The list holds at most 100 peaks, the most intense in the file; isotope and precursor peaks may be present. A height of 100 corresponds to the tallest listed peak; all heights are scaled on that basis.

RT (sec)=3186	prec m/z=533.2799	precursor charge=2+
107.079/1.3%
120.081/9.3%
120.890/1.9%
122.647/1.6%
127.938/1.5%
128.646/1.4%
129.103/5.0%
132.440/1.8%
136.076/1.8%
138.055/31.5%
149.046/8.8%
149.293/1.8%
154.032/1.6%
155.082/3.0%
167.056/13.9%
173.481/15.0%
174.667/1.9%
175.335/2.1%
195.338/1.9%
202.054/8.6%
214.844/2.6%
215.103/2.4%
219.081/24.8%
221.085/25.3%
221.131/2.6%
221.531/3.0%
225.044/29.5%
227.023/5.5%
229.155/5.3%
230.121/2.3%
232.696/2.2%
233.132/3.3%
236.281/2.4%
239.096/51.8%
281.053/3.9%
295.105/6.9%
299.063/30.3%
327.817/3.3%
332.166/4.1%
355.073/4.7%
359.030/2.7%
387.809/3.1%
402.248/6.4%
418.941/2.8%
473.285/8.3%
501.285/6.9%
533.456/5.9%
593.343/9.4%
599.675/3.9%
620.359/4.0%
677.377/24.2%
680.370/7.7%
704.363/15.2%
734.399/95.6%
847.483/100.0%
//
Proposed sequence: AM(+15.99)IGGFAGRIG - 99%
Matched intensity: 46%; Cleavages seen: 6 of 10
Annotation: 847.483 y9, 734.399 y8, 219.081 b2, 677.377 y7, 120.081 Imm-F, 473.285 y5, 501.285 precursor-CH4SO²⁺, 402.248 y4, 332.166 b3, 620.359 y6, 155.082 b2-CH4SO

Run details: Sampled organism(s): Homo sapiens. Sample details: run type: fraction series; strain: SK-N-MC expressing HLA-A*02:01; material: cells; health: Ewing sarcoma; treatment: untreated; extract: HLA class I peptides (bb7.2 immunoprecipitation); fraction: 1. Keep in mind that nobody digested this sample with a protease before measuring it. Analysis was carried out on Orbitrap Fusion.